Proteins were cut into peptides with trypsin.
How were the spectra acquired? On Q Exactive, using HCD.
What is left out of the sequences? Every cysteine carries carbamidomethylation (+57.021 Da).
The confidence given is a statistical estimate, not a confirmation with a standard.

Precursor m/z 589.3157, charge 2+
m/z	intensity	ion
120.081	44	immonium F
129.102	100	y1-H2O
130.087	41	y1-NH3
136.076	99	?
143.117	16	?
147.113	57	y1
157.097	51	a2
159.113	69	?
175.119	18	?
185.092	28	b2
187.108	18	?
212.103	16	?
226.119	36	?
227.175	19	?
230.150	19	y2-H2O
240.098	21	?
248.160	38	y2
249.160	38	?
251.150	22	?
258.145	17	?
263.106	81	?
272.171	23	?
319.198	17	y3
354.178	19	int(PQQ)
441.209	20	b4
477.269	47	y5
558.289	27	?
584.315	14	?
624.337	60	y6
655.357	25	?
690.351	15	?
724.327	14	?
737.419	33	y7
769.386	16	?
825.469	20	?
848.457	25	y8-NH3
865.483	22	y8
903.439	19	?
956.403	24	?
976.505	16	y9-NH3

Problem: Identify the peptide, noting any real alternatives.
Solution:
- SPQQIFGTATK (confidence 99%)

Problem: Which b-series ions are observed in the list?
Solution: b2 and b4.